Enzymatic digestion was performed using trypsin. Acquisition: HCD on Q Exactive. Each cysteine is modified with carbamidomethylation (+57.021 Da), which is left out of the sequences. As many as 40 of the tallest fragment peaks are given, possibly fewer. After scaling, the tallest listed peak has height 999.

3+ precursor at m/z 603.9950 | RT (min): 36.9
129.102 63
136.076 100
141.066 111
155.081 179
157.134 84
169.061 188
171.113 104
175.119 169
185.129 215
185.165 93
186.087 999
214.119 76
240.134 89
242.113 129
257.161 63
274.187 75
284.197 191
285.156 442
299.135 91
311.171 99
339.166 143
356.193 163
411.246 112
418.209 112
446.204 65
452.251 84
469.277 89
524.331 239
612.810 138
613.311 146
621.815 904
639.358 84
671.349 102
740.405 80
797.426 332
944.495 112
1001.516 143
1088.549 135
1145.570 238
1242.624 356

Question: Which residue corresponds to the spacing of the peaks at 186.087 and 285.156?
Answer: Subtraction gives 99.069, which matches the residue mass of valine (V) (99.068).

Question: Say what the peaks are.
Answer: 186.087 b2, 621.815 y12 2+, 285.156 b3, 1242.624 y12, 797.426 y7, 524.331 y4, 1145.570 y11, 185.129 internal AL, 284.197 internal VAL, 169.061 b2-NH3, 155.081 internal PG, 175.119 y1, 356.193 b4, 613.311 y12-H2O 2+ isotope, 1001.516 y9, 339.166 b4-NH3, 612.810 y12-H2O 2+, 1088.549 y10, 242.113 internal PGS, 411.246 y3, 944.495 y8, 171.113 internal VA, 671.349 y13 2+, 299.135 internal PGSG, 469.277 b5, 639.358 y5, 452.251 b5-NH3, 157.134 internal AL-CO, 740.405 y6, 214.119 internal NV, 274.187 y2, 446.204 internal PGSGF, 257.161 a3

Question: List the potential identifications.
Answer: ANVALVPGSGFGTDIHVR
Estimated probability: 0.99

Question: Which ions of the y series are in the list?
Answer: y1, y2, y3, y4, y5, y6, y7, y8, y9, y10, y11, y12 and y13.

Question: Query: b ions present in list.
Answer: b2, b3, b4 and b5.

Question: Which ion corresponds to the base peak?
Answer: m/z 186.087: b2, the first 2 residues (AN), charge 1+.